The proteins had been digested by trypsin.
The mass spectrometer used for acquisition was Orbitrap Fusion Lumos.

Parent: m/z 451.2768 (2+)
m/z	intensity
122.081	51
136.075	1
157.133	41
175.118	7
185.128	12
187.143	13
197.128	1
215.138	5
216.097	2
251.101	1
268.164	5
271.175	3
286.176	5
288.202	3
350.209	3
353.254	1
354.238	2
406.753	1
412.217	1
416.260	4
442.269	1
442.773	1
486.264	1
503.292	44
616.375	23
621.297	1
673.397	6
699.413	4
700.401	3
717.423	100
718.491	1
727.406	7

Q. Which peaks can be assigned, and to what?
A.
| m/z | ion |
|---|---|
| 717.423 | y(6) |
| 503.292 | y(4) |
| 157.133 | a(2) |
| 616.375 | y(5) |
| 187.143 | int IT-CO |
| 185.128 | b(2) |
| 175.118 | y(1) |
| 215.138 | int IT |
| 268.164 | b(3)-H2O |
| 286.176 | b(3) |
| 416.260 | y(3) |
| 699.413 | y(6)-H2O |
| 700.401 | y(6)-NH3 |
| 271.175 | y(2)-NH3 |
| 288.202 | y(2) |
| 350.209 | y(6)-H2O^2 |
| 216.097 | int SQ |
| 197.128 | int IT-H2O |
| 442.773 | precursor-H2O^2 M+1 |
| 442.269 | precursor-H2O^2 |
| 406.753 | y(7)-H2O^2 |
| 486.264 | y(4)-NH3 |

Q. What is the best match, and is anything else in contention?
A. AITLSQLR (confident, 99%)

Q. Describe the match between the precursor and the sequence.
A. The theoretical m/z is 451.2769, which gives an error of -0.2 ppm.